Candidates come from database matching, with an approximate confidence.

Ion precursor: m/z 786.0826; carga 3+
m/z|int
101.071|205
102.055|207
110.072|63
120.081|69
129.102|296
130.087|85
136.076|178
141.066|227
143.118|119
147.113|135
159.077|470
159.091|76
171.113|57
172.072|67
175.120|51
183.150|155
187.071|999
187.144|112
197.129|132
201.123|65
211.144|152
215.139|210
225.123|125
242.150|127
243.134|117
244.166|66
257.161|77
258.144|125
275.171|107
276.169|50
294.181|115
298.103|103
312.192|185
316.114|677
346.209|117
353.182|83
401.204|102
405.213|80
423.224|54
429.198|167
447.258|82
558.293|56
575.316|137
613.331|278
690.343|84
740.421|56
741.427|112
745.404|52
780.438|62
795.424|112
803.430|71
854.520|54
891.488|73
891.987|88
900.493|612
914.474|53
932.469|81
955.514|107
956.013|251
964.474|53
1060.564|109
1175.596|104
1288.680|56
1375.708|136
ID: GEELQPLTLSLDKELDQTAQK [99%]
PTMs: none | Monoisotopic mass: 2355.2169 Da | Error: +3.8 ppm | Matched intensity: 79% | Bond coverage: 17 of 20 | Protein match: RNA cytidine acetyltransferase (l(1)G0020, Q9W3C1) | Location: 898-918 | Observed mass: 2355.226 Da | Order taken from the database: G1-E2, P6-L7, T8-L9
Explained peaks: 101.071 [imm Q] | 102.055 [imm E] | 129.102 [y1-H2O] | 130.087 [y1-NH3] | 147.113 [y1] | 159.077 [a2] | 183.150 [int(PL-CO)] | 187.071 [b2] | 187.144 [int(LT-CO)] | 197.129 [int(LT-H2O)] | 201.123 [int(LS)] | 211.144 [int(PL)] | 215.139 [int(LT)] | 225.123 [int(EL-H2O)] | 242.150 [int(LQ)] | 243.134 [int(EL)] | 257.161 [y2-H2O] | 258.144 [y2-NH3] | 275.171 [y2] | 294.181 [int(PLT-H2O)] | 298.103 [b3-H2O] | 312.192 [int(PLT)] | 316.114 [b3] | 346.209 [y3] | 401.204 [a4] | 429.198 [b4] | 447.258 [y4] | 558.293 [y5-NH3] | 575.316 [y5] | 690.343 [y6] | 795.424 [y14++] | 803.430 [y7] | 891.488 [y16-H2O++] | 891.987 [y16-NH3++] | 900.493 [y16++] | 932.469 [y8] | 955.514 [y17-H2O++] | 956.013 [y17-NH3++] | 1060.564 [y9] | 1175.596 [y10] | 1288.680 [y11] | 1375.708 [y12]

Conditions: Organism of origin: Drosophila melanogaster. Proteolysis was carried out with trypsin. The spectra come from Q Exactive, and fragmentation was by HCD.